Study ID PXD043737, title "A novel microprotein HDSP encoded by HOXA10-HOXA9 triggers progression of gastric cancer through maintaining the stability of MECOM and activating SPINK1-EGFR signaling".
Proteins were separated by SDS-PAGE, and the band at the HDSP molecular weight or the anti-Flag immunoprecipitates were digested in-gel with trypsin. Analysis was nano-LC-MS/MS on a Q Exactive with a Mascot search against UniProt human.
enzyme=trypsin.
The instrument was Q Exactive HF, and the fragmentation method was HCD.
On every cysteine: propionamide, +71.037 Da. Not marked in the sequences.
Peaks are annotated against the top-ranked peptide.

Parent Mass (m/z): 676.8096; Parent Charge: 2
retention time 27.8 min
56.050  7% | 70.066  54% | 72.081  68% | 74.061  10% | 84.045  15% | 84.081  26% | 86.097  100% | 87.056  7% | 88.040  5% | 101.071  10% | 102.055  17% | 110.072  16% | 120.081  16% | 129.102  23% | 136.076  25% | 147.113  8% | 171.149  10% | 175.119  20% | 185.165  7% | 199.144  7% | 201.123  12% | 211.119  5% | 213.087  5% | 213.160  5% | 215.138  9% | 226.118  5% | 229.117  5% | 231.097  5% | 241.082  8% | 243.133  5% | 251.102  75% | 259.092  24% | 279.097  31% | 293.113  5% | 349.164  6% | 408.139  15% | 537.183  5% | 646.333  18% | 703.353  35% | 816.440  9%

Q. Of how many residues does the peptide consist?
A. Residue count: 11.

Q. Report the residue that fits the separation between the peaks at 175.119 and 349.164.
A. The gap is 174.045, which matches cysteine (C) with propionamide, residue mass 174.046.

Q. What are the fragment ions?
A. {"imm. P": 70.066, "imm. E-H2O": 84.045, "imm. L/I": 86.097, "a1": 88.040, "imm. E": 102.055, "imm. Y": 136.076, "y1": 175.119, "internal SI": 201.123, "internal EI-CO": 215.138, "internal EE-CO": 231.097, "internal EE-H2O": 241.082, "internal EI": 243.133, "a2": 251.102, "internal EE": 259.092, "b2": 279.097, "internal YE": 293.113, "y2": 349.164, "b3": 408.139, "b4": 537.183, "y5": 646.333, "y6": 703.353, "y7": 816.440}

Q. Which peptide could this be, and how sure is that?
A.
1. DYEEIGPSICR, probability 0.99